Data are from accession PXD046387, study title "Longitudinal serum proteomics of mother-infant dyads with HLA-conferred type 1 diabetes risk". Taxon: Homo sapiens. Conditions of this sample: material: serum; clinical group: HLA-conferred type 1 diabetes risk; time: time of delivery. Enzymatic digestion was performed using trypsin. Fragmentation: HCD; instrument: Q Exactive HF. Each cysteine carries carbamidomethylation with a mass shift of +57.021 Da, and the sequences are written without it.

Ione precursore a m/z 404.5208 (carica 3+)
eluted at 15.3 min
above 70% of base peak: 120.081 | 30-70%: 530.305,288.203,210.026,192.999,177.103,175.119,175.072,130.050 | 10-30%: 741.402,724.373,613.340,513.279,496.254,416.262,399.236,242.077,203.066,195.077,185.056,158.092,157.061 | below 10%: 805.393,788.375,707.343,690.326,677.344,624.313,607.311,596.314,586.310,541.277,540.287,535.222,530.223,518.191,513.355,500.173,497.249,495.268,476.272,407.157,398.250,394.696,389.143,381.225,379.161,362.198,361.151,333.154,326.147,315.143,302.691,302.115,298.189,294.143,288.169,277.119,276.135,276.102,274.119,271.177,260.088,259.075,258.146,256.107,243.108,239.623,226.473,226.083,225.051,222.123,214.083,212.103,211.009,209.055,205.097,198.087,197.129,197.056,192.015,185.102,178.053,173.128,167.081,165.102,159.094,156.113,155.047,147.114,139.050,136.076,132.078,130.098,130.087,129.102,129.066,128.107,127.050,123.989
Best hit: DSGFQM[Oxidation]NQLR, confident, 99%
Mods: oxidation on M6
Molecular formula: C49H78N16O18S
Theoretical neutral mass: 1210.5401 Da
Intensity explained: 59%
Bond coverage: 8 of 9
Observed mass: 1210.541 Da
Fragment matches: y1 +R 175.119; y2 +L 288.203; y3 +Q 416.262; y4 +N 530.305; y5 +M[Oxidation] 677.344; y6 +Q 805.393; b2 +DS 203.066; b3 +G 260.088; b4 +F 407.157; y1-NH3 158.092; y2-NH3 271.177; y3-H2O 398.250; y3-NH3 399.236; y4-NH3 513.279; y5-CH4SO 613.340; y6-CH4SO 741.402; y6-NH3 788.375; b2-H2O 185.056; b3-H2O 242.077; b4-H2O 389.143; b5-NH3 518.191; a2 175.072; a4 379.161; internal GF-CO 177.103; internal GF 205.097; internal NQ 243.108; internal QM[Oxidation] 276.102; internal FQ 276.135; internal GFQ 333.154; imm. F 120.081; y1-NH3 iso1 159.094